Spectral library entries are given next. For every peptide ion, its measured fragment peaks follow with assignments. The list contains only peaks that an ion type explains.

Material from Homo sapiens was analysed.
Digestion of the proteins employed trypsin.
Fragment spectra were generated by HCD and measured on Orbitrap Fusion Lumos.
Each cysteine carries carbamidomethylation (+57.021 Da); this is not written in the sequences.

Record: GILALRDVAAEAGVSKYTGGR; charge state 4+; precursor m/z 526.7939
BEGIN PEAKS
    [171.113,8] "b2"
    [199.180,27] "int. IL-28"
    [227.175,9] "int. IL"
    [284.197,6] "b3"
    [390.210,6] "y4"
    [462.749,6] "y9(2+)"
    [498.269,14] "y10(2+)"
    [553.274,9] "y5"
    [562.788,7] "y11(2+)"
    [583.980,11] "y17(3+)"
    [598.309,12] "y12(2+)"
    [607.660,45] "y18(3+)"
    [633.825,7] "y13(2+)"
    [645.355,100] "y19(3+)"
    [681.372,7] "y6"
    [739.446,5] "b7"
    [768.402,14] "y7"
    [924.482,4] "y9"
END PEAKS
Reliability: very high

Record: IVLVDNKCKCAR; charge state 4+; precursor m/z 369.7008
BEGIN PEAKS
    [185.165,100] "a2"
    [213.160,25] "b2"
    [406.188,18] "y3"
    [411.710,13] "y6(2+)"
    [460.217,17] "y7-17(2+)"
    [468.729,41] "y7(2+)"
    [517.730,12] "y8-17(2+)"
    [526.243,93] "y8(2+)"
    [534.283,17] "y4"
    [575.777,79] "y9(2+)"
    [632.319,36] "y10(2+)"
    [694.313,39] "y5"
END PEAKS
Reliability: very high

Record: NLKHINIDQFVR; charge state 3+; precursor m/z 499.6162
BEGIN PEAKS
    [175.119,26] "y1"
    [200.139,61] "a2"
    [228.134,16] "b2"
    [352.199,22] "b6-17(2+)"
    [360.712,48] "b6(2+)"
    [421.256,39] "y3"
    [475.276,28] "b4-18"
    [493.289,20] "b4"
    [493.941,26] "parent-17(3+)"
    [549.316,66] "y4"
    [571.310,27] "y9(2+)"
    [606.375,17] "b5"
    [635.358,63] "y10(2+)"
    [664.343,100] "y5"
    [691.901,27] "y11(2+)"
    [720.419,14] "b6"
    [777.427,29] "y6"
    [891.471,33] "y7"
    [1004.558,19] "y8"
END PEAKS
Reliability: very high

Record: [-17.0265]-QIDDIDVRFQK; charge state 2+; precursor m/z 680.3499
BEGIN PEAKS
    [129.102,19] "y1-18"
    [130.086,7] "y1-17"
    [147.112,22] "y1"
    [197.128,18] "a2"
    [225.123,12] "b2"
    [231.061,12] "int. DD"
    [258.145,7] "y2-17"
    [275.170,5] "y2"
    [339.208,14] "y5(2+)"
    [340.150,14] "b3"
    [344.145,6] "int. IDD"
    [422.239,12] "y3"
    [427.181,6] "a4"
    [453.264,53] "y7(2+)"
    [455.177,68] "b4"
    [459.172,6] "int. DDID"
    [510.777,44] "y8(2+)"
    [540.266,21] "a5"
    [568.256,11] "b5"
    [568.292,20] "y9(2+)"
    [578.341,38] "y4"
    [660.384,5] "y5-17"
    [671.344,14] "parent-18(2+)"
    [671.840,23] "parent-17(2+)"
    [677.410,63] "y5"
    [683.287,12] "b6"
    [774.425,9] "y6-18"
    [775.410,19] "y6-17"
    [792.436,100] "y6"
    [905.521,24] "y7"
    [938.459,24] "b8"
    [1020.544,9] "y8"
    [1085.525,20] "b9"
    [1135.575,11] "y9"
    [1185.586,4] "a10"
    [1213.584,49] "b10"
END PEAKS
Reliability: very high

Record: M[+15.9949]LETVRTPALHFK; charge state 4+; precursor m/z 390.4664
BEGIN PEAKS
    [147.113,9] "y1"
    [216.123,15] "y3(2+)"
    [233.132,13] "a2"
    [272.666,6] "y4(2+)"
    [294.181,30] "y2"
    [374.466,100] "parent-64(4+)"
    [374.717,82] "parent-64(4+) iso1"
    [431.240,28] "y3"
    [485.286,6] "y8(2+)"
    [534.820,9] "y9(2+)"
    [544.324,11] "y4"
    [585.344,26] "y10(2+)"
    [615.362,9] "y5"
    [649.865,12] "y11(2+)"
    [712.414,8] "y6"
END PEAKS
Reliability: very high